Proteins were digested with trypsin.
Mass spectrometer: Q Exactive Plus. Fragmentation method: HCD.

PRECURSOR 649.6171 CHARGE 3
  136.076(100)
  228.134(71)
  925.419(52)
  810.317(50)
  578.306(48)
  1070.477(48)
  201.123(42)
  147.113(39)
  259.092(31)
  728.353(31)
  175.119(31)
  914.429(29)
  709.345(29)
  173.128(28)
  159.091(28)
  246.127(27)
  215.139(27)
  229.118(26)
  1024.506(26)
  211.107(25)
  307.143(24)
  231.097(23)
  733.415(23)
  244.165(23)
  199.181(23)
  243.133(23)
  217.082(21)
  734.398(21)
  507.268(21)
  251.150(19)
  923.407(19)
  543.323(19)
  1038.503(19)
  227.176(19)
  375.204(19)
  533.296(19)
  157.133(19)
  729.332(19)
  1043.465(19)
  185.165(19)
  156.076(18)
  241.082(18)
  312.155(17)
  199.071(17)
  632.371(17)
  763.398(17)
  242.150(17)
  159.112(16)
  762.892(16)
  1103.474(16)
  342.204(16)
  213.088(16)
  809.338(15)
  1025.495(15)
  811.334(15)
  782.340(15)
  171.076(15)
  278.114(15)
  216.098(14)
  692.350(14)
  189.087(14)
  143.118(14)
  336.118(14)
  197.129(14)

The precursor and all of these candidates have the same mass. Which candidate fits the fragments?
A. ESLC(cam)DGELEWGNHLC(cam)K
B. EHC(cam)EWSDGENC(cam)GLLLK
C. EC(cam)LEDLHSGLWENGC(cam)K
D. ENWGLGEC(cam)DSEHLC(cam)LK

Candidate A, ESLC(cam)DGELEWGNHLC(cam)K. Ion matches (b and y): 8 for A, 1 for B, 2 for C and 1 for D.

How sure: 99%
Assignments: 147.11 y1; 728.35 y6; 914.43 y7; 159.09 W immonium; 307.14 y2; 217.08 b2; 729.33 y12++; 1043.47 y8; 312.16 b3-H2O; 199.07 b2-H2O; 809.34 y13++; 189.09 a2